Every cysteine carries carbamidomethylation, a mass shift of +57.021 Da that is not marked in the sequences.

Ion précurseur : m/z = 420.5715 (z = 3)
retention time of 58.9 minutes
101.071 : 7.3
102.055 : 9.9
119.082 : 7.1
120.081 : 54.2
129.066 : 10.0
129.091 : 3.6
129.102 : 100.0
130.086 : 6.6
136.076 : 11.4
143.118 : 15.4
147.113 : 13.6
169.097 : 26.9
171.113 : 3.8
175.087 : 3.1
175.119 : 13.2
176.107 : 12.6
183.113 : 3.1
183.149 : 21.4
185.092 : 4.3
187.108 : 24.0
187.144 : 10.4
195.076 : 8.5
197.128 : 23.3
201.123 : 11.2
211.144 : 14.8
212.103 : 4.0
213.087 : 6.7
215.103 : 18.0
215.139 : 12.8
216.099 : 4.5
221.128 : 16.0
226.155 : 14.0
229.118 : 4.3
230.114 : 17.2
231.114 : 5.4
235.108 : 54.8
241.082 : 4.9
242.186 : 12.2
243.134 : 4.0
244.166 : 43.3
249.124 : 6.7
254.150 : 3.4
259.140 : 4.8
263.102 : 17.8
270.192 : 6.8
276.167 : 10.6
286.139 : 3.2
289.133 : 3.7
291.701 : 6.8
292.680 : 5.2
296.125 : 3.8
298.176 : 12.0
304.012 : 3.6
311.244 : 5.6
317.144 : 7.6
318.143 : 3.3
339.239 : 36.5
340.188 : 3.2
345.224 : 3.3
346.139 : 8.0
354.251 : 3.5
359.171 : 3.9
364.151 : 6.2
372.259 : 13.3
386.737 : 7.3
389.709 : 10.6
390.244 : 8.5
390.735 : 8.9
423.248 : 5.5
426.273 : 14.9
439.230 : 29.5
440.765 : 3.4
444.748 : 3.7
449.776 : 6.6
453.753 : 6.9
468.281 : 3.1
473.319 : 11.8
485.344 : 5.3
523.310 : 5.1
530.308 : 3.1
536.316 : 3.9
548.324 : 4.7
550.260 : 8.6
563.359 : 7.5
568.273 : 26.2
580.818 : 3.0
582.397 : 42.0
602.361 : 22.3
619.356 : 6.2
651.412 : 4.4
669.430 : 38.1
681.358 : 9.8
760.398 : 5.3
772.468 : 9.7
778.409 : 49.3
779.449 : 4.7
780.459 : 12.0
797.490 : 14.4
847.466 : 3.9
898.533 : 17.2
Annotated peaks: {"y1": 147.113, "y2": 244.166, "y3": 372.259, "y4": 485.344, "y5": 582.397, "y5++": 291.701, "y6": 669.430, "y7": 797.490, "y8": 898.533, "y8++": 449.776, "y9++": 523.310, "y10++": 580.818, "b2": 215.103, "y1-H2O": 129.102, "y1-NH3": 130.086, "y2-H2O": 226.155, "y3-H2O": 354.251, "y6-H2O": 651.412, "y7-NH3": 780.459, "y7-H2O++": 390.244, "y7-NH3++": 390.735, "y8-H2O++": 440.765, "a2": 187.108, "SPL internal": 298.176, "TQS internal": 317.144, "PLK internal": 339.239, "DFT-H2O internal": 346.139, "DFT internal": 364.151, "SPLK internal": 426.273, "imm Q": 101.071, "imm F": 120.081}
Best candidate: VDFTQSPLKPK (near certain, 99%)
Formula: C58H94N14O17
Calculated mass: 1258.6921 Da
Intensity explained: 45%
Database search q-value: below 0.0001
From protein: Carbamoyl phosphate synthase large chain (carB, A0AAI8QGU9)
Position in protein: 1031-1041
Observed mass: 1258.693 Da
Likely co-fragmented peptide: EIIKPIEYTR (3+), giving y1 175.119, b2 243.134, y2 276.167, y3 439.230, y4 568.273, y5 681.358, y6 778.409

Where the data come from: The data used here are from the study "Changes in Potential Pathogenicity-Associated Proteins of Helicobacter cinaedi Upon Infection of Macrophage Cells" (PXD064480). The sample derives from Helicobacter cinaedi CCUG 18818 = ATCC BAA-847. Conditions of this sample: strain: ATCC BAA-847. Peptides were produced with trypsin as the protease. Spectra were acquired on Q Exactive HF.